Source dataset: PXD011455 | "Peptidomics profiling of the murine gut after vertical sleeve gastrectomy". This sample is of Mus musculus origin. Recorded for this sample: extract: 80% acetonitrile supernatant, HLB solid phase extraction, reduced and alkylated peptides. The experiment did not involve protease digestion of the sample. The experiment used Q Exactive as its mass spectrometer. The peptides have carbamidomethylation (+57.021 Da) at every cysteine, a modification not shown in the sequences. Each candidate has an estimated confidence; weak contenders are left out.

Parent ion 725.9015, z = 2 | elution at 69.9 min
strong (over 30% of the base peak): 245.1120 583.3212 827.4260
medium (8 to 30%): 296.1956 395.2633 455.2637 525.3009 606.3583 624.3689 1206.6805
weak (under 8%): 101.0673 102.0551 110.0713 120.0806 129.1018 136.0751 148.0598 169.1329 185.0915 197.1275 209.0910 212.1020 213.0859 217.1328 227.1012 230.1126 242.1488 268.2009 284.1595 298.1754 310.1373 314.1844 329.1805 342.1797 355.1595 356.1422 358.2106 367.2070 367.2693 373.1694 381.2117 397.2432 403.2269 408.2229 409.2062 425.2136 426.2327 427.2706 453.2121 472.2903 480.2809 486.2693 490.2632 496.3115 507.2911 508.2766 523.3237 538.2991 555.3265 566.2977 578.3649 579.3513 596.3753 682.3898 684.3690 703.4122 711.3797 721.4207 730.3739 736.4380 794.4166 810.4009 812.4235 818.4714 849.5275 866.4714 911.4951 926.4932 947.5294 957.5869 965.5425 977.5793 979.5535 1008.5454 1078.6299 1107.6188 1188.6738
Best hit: QTPVVVPPFLQPE [very strong]
PTMs: none
Theoretical neutral mass: 1449.7868 Da
Precursor error: +1.2 ppm
Matched intensity: 80%
Backbone bonds with an ion: 10 of 12
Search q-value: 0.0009
Species: Bos taurus
Ion assignments:
102.0551 → imm(E)
120.0806 → imm(F)
148.0598 → y1
169.1329 → int(PV-28)
197.1275 → int(PV)
212.1020 → b2-18
213.0859 → b2-17
227.1012 → y2-18
230.1126 → b2
242.1488 → int(LQ)
245.1120 → y2
296.1956 → int(PVV)
298.1754 → int(TPV)
310.1373 → b3-17
342.1797 → int(PPF)
355.1595 → y3-18
356.1422 → y3-17
358.2106 → int(PFL)
373.1694 → y3
395.2633 → int(PVVV)
397.2432 → int(TPVV)
408.2229 → b4-18
409.2062 → b4-17
426.2327 → b4
455.2637 → int(PPFL)
486.2693 → int(PFLQ)
507.2911 → b5-18
508.2766 → b5-17
525.3009 → b5
583.3212 → int(PPFLQ)
596.3753 → a6
606.3583 → b6-18
624.3689 → b6
703.4122 → b7-18
721.4207 → b7
730.3739 → y6
810.4009 → y7-17
818.4714 → b8
827.4260 → y7
926.4932 → y8
947.5294 → b9-18
965.5425 → b9
1078.6299 → b10
1188.6738 → b11-18
1206.6805 → b11